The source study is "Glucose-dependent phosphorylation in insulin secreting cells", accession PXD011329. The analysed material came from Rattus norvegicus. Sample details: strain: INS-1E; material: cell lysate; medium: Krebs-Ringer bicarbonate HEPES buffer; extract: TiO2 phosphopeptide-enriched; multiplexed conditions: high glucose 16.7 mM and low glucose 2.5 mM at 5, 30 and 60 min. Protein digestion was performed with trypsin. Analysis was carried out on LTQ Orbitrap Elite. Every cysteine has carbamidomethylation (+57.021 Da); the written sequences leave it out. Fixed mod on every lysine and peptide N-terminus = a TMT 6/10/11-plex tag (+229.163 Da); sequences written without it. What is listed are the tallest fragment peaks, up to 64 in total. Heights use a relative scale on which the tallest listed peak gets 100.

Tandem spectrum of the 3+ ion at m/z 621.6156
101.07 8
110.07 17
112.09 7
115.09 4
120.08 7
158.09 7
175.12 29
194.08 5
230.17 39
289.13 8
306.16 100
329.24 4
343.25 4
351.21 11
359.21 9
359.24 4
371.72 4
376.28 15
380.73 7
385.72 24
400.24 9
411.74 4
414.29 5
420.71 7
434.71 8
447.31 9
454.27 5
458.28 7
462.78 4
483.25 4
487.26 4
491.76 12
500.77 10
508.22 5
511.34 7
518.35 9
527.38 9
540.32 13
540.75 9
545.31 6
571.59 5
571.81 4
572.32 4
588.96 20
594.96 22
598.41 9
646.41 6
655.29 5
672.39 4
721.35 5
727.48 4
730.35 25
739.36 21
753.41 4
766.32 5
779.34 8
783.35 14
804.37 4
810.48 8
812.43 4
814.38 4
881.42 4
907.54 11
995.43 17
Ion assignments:
mz,ion
101.07,imm Q
112.09,imm R-NH3
120.08,imm F
158.09,y1-NH3
175.12,y1
230.17,cleaved tag
289.13,y2-NH3
306.16,y2
351.21,b4²⁺
359.21,b1
385.72,b5-H3PO4²⁺
434.71,b5²⁺
458.28,b2
491.76,b7-H3PO4²⁺
508.22,y4
540.75,b7²⁺
545.31,b3
588.96,precursor-H3PO4³⁺
655.29,y5
730.35,b11-H3PO4²⁺
766.32,y6-NH3
779.34,b11²⁺
783.35,y6
995.43,y8
Call: EVSRS[Phospho]PDQFSDMR
Assignment confidence: confident, 99%
PTMs: phosphorylation on S5
Formula: C71[13C]4H121N21[15N]O29PS
Explained intensity: 57%
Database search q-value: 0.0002
Observed mass: 1861.825 Da
Order not shown by the fragments: P6-D7, S10-D11